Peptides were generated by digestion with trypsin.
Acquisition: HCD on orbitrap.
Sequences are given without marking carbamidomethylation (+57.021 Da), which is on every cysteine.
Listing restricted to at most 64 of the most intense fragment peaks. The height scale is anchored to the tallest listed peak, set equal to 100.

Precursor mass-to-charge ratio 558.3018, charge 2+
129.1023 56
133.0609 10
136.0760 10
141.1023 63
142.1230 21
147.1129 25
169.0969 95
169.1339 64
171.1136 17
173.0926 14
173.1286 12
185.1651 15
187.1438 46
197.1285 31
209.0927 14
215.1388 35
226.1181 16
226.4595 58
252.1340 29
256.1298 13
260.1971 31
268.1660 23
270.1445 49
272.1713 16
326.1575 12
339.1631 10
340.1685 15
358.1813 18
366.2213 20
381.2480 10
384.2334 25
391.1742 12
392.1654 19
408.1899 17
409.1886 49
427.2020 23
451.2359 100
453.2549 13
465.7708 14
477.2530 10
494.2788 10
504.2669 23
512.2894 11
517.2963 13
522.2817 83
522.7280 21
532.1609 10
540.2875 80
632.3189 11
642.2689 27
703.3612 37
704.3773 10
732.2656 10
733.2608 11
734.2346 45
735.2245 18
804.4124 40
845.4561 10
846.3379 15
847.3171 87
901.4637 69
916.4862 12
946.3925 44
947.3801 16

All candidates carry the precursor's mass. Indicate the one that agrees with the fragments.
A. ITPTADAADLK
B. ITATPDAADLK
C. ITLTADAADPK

Candidate A.

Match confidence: 0.99
Peak annotations: 129.1023 [y1-H2O], 147.1129 [y1], 187.1438 [a2], 197.1285 [b2-H2O], 215.1388 [b2], 252.1340 [int PTA-H2O], 260.1971 [y2], 270.1445 [int PTA], 451.2359 [y9^2+], 517.2963 [y5], 632.3189 [y6], 703.3612 [y7], 804.4124 [y8], 901.4637 [y9]